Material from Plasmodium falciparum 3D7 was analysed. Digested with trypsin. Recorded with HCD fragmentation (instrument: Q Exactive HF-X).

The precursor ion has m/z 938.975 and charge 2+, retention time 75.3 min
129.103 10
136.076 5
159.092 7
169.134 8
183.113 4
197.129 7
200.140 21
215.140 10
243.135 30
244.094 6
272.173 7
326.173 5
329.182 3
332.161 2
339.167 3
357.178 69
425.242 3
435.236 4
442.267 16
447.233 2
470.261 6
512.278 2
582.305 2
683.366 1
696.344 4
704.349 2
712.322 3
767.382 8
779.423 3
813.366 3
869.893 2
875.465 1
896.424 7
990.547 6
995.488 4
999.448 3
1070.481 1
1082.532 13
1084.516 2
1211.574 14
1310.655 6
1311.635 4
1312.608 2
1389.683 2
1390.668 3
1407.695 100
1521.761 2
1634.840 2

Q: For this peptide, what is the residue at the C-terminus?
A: Arginine, i.e. R.

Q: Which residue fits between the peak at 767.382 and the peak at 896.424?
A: Observed 129.042, residue mass 129.043, matched to glutamate (E).

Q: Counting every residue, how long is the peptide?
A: The peptide has 16 residues.

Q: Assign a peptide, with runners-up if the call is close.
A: LENIPVESVEANFYPR
Confidence: 99%
Also possible: n/a

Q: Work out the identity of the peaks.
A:
m/z 136.076: Y immonium
m/z 169.134: PV-CO internal
m/z 197.129: PV internal
m/z 215.140: a2
m/z 243.135: b2
m/z 244.094: EN internal
m/z 272.173: y2
m/z 326.173: PVE internal
m/z 329.182: a3
m/z 339.167: b3-H2O
m/z 357.178: b3
m/z 435.236: y3
m/z 442.267: a4
m/z 470.261: b4
m/z 582.305: y4
m/z 696.344: y5
m/z 704.349: y12^2
m/z 767.382: y6
m/z 896.424: y7
m/z 995.488: y8
m/z 1082.532: y9
m/z 1211.574: y10
m/z 1310.655: y11
m/z 1389.683: y12-H2O
m/z 1390.668: y12-NH3
m/z 1407.695: y12
m/z 1634.840: y14

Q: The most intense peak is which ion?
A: Peak at m/z 1407.695, assigned y12: the last 12 residues (PVESVEANFYPR), charge 1+.

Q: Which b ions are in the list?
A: b2, b3 and b4.

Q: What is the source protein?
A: Protein transport protein Sec24A (PF3D7_1361100, C0H5J6), residues 757 to 772.

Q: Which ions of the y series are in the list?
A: y2, y3, y4, y5, y6, y7, y8, y9, y10, y11, y12 and y14.